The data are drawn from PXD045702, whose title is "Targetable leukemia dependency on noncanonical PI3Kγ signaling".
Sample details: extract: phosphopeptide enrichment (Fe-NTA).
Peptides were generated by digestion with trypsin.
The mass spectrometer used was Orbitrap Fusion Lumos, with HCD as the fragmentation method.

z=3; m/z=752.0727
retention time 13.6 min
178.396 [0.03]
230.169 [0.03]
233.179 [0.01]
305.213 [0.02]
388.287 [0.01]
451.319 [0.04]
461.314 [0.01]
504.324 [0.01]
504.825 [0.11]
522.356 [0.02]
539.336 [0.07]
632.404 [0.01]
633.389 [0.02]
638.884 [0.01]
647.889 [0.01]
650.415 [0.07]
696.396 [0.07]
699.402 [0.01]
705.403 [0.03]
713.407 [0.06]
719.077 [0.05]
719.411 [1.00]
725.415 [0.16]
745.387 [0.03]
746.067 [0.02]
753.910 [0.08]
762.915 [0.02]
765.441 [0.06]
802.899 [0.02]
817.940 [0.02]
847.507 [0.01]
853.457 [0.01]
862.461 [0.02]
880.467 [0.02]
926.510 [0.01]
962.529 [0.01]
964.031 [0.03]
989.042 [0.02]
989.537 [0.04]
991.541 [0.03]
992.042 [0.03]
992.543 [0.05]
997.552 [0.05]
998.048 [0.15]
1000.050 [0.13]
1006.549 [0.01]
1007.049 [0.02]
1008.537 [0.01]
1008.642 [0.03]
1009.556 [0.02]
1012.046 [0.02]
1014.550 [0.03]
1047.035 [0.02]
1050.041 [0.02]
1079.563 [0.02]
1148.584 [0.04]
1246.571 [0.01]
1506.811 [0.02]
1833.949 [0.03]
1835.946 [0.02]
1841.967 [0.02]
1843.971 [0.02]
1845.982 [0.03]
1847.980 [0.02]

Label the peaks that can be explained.
451.32 [y1 +K(tmtpro)] | 522.36 [y2 +A] | 650.42 [y3 +Q] | 765.44 [y4 +D] | 880.47 [y5 +D] | 1079.56 [y7 +AQ] | 1246.57 [y8 +S(ph)] | 461.31 [b1 +(tmtpro)-R] | 1008.64 [b3 +K(tmtpro)D] | 504.83 [b3^2] | 745.39 [b7^2] | 802.90 [b8^2 +D] | 632.40 [y3-H2O] | 633.39 [y3-NH3] | 862.46 [y5-H2O] | 1148.58 [y8-H3PO4] | 539.34 [b4-H3PO4^2] | 638.88 [b6-H3PO4^2] | 696.40 [b7-H3PO4^2] | 1506.81 [b8-H3PO4] | 753.91 [b8-H3PO4^2] | 817.94 [b9-H3PO4^2] | 853.46 [b10-H3PO4^2] | 719.41 [parent-H3PO4^3] | 746.07 [parent-H2O^3] | 305.21 [intact tag]

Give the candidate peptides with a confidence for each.
(tmtpro)-RK(tmtpro)DS(ph)AQDDQAK(tmtpro) 99%

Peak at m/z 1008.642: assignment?
m/z 1008.642 is labelled b3, which refers to the first 3 residues (RKD), charge 1+.